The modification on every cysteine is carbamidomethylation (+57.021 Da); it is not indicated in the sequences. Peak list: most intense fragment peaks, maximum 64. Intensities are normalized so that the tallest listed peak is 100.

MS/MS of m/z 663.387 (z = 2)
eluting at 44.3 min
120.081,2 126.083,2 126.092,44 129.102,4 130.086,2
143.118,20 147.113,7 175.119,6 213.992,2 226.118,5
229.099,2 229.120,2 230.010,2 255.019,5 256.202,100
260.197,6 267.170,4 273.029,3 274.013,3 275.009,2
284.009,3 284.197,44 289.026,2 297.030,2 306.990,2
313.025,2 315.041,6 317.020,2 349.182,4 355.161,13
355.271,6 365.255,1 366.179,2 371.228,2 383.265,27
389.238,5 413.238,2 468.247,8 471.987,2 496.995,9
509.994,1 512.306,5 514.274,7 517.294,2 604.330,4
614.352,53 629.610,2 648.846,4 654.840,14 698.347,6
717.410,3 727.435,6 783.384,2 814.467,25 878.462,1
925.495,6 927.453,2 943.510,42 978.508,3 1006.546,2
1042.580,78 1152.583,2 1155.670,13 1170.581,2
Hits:
#1 K[Acetyl]LVESLPQEIK [0.65]
#2 [Acetyl]-KLVESLPQEIK [0.30]
Taxon: Homo sapiens
Peaks accounted for (best match):
126.09 → imm K(ac)-NH3
129.10 → y1-H2O
130.09 → y1-NH3
143.12 → a1
147.11 → y1
226.12 → int(PQ)
229.12 → int(VE)
256.20 → a2
260.20 → y2
267.17 → b2-NH3
284.20 → b2
355.16 → int(PQE)
355.27 → a3
365.26 → b3-H2O
371.23 → y3-H2O
383.27 → b3
389.24 → y3
468.25 → int(LPQE)
512.31 → b4
517.29 → y4
614.35 → y5
727.44 → y6
814.47 → y7
925.50 → y8-H2O
943.51 → y8
1042.58 → y9
1155.67 → y10

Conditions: Organism of origin: Homo sapiens. Proteolysis: trypsin. Fragmentation method: HCD.